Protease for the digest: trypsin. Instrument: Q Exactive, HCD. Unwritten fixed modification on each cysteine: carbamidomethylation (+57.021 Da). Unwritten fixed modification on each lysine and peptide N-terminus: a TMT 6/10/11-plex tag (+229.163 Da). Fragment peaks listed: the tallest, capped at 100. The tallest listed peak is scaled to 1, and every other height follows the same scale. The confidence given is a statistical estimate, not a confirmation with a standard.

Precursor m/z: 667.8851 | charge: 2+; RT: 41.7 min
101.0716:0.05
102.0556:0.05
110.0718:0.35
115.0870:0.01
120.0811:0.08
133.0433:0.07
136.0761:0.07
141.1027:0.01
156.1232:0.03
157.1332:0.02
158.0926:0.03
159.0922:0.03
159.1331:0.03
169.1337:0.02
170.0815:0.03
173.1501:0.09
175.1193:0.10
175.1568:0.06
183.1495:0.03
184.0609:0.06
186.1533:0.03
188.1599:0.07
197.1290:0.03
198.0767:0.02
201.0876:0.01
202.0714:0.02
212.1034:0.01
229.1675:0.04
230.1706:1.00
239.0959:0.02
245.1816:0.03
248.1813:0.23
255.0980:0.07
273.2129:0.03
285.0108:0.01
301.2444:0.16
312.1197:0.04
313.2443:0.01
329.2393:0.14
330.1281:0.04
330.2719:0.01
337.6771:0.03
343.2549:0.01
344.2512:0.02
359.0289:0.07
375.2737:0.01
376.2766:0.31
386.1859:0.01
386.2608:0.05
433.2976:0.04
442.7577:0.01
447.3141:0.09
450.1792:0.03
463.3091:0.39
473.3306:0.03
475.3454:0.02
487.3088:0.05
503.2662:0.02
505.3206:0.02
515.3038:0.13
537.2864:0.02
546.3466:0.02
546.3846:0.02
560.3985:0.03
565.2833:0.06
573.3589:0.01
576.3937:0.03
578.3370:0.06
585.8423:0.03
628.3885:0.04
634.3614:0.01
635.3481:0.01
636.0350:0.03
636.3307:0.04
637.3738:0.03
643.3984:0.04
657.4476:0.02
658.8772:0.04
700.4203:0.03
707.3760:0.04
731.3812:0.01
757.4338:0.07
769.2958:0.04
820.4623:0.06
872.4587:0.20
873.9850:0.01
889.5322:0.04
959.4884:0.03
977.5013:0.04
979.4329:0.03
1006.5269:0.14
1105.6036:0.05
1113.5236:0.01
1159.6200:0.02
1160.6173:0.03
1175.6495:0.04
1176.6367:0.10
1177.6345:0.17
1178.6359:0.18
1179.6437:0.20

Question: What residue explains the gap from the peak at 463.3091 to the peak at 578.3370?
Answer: A gap of 115.0279 fits aspartate (D), residue mass 115.0269.

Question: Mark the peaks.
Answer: 376.28 = y(1)+ +K, 463.31 = y(2)+ +S, 578.34 = y(3)+ +D, 707.38 = y(4)+ +E, 820.46 = y(5)+ +L, 1006.53 = y(7)+ +GE, 329.24 = b(1)+ +V, 386.26 = b(2)+ +G, 515.30 = b(3)+ +E, 628.39 = b(4)+ +L, 757.43 = b(5)+ +E, 872.46 = b(6)+ +D, 959.49 = b(7)+ +S, 301.24 = a(1)+, 487.31 = a(3)+, 658.88 = precursor-H2O++, 102.06 = E immonium, 230.17 = cleaved tag

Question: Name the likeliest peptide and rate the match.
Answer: VGELEDSK (99%)

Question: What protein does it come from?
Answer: RWD domain containing 4 (RWDD4, I3KF68), residues 36 to 43.